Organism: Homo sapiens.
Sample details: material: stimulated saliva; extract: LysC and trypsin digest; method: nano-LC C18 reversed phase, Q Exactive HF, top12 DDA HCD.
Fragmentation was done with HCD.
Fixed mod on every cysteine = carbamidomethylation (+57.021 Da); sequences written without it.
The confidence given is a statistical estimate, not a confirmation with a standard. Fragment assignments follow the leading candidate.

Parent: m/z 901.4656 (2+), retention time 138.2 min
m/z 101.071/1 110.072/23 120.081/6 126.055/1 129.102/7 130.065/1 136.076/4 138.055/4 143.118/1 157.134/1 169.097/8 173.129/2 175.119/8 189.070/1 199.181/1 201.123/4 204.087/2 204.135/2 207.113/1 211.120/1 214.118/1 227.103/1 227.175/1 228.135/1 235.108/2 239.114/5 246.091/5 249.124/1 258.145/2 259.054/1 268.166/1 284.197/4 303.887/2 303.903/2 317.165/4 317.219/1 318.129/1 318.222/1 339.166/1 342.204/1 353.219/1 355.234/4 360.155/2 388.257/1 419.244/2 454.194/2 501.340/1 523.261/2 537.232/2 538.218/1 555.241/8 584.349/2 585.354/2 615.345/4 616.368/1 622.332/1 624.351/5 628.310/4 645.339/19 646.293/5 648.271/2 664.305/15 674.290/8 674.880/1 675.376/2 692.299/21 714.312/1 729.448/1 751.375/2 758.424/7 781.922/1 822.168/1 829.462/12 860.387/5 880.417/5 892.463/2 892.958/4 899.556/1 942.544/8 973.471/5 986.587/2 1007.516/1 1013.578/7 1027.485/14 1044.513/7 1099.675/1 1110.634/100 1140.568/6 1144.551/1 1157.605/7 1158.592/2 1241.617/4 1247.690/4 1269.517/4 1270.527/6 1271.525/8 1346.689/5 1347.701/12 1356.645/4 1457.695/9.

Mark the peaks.
175.12 y1 | 419.24 y3 | 645.34 y5 | 758.42 y6 | 829.46 y7 | 942.54 y8 | 1013.58 y9 | 1110.63 y10 | 1247.69 y11 | 624.35 y11^2 | 674.88 y12^2 | 339.17 b3 | 454.19 b4 | 555.24 b5 | 692.30 b6 | 860.39 b8 | 973.47 b9 | 1044.51 b10 | 1157.61 b11 | 628.31 y5-NH3 | 615.35 y11-H2O^2 | 207.11 b2-H2O | 537.23 b5-H2O | 538.22 b5-NH3 | 674.29 b6-H2O | 1027.49 b10-NH3 | 1140.57 b11-NH3 | 664.31 a6 | 892.46 precursor-H2O^2 | 892.96 precursor-NH3^2 | 169.10 PA internal | 211.12 TH-CO internal | 227.10 PE internal | 228.14 LN internal | 239.11 TH internal | 353.22 PALA internal | 101.07 Imm-Q | 110.07 Imm-H | 675.38 y12^2 M+1

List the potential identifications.
(pyro)-QLNDTHPALAIPELMR (confidence 99%)

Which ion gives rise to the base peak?
m/z 1110.634 is assigned as y10, that is, the last 10 residues (PALAIPELMR), charge 1+.